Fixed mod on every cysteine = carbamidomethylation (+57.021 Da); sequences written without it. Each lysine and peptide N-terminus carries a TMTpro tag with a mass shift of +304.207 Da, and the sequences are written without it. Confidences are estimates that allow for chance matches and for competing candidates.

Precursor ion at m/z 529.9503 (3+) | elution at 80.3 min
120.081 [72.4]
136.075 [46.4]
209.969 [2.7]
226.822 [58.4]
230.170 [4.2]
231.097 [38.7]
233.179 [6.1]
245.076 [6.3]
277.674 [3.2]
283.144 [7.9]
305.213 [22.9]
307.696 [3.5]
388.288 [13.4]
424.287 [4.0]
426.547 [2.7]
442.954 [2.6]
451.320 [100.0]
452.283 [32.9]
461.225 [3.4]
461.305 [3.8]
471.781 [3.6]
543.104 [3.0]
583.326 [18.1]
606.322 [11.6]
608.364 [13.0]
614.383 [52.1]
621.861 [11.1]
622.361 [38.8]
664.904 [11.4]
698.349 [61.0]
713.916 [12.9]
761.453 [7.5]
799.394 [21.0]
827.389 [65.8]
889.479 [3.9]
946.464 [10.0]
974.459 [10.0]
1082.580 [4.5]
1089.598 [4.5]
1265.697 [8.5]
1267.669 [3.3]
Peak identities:
451.320 → y1
614.383 → y2
307.696 → y2++
761.453 → y3
452.283 → b1
583.326 → b2
698.349 → b3
827.389 → b4
974.459 → b5
424.287 → a1
799.394 → a4
946.464 → a5
245.076 → int(DE)
120.081 → immonium F
136.075 → immonium Y
305.213 → tag ion
Likeliest peptide: FMDEFYK (0.99)
Precursor error: -0.6 ppm; Share of listed intensity explained: 66%; Cleavages seen: 6 of 6; Source protein: Uncharacterized protein (Bd3345, Q6MI31); Residues: 344-350; Neutral mass: 1586.829 Da; Stretches of unproven order: none

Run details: The sample analysed here came from Bdellovibrio bacteriovorus HD100. Recorded for this sample: strain: HD100 and K-12 MG1655; material: cell pellet; genotype: wild type; medium: Ca/HEPES buffer. Digestion: trypsin. Acquisition instrument: Orbitrap Fusion Lumos.